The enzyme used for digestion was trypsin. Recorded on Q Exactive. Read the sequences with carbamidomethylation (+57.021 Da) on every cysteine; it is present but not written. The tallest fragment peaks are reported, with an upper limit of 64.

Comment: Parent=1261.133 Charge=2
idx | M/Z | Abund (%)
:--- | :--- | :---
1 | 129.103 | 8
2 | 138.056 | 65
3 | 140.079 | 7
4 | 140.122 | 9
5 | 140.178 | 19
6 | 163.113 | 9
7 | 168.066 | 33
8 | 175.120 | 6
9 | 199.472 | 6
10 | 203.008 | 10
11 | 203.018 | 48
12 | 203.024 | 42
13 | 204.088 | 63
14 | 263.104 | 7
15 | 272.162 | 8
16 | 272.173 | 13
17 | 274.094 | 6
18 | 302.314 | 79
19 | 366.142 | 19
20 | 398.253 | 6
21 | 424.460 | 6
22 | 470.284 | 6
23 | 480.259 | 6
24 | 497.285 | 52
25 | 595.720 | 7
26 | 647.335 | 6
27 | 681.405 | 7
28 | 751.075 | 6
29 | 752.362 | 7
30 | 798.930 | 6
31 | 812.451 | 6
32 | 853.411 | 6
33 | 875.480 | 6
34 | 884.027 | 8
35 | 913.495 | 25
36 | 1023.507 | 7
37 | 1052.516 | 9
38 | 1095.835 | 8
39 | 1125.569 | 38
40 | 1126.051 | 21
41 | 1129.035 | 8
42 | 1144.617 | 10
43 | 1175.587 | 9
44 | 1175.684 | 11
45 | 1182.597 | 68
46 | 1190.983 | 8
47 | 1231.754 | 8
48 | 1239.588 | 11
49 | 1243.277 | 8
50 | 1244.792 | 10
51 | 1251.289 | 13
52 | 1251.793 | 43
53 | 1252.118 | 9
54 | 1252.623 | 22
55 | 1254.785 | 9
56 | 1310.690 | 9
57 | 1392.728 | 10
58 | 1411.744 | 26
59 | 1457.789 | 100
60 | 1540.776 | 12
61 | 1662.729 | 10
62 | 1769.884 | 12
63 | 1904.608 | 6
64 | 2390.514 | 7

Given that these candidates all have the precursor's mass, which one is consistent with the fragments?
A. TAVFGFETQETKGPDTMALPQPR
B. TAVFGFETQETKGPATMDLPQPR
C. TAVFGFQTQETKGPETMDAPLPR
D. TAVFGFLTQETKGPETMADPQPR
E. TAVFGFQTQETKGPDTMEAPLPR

(A)

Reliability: 99%
Fragment assignments: 175.120 is y1; 272.162 is b3; 272.173 is y2; 480.259 is y4-NH3; 497.285 is y4; 647.335 is y12-NH3++; 681.405 is y6; 752.362 is b7; 812.451 is y7; 853.411 is b8; 913.495 is y8; 1023.507 is y18++; 1052.516 is b20-H2O++; 1125.569 is y10; 1182.597 is y11; 1252.118 is precursor-H2O++; 1252.623 is precursor-NH3++; 1310.690 is y12; 1411.744 is y13; 1540.776 is y14; 1769.884 is y16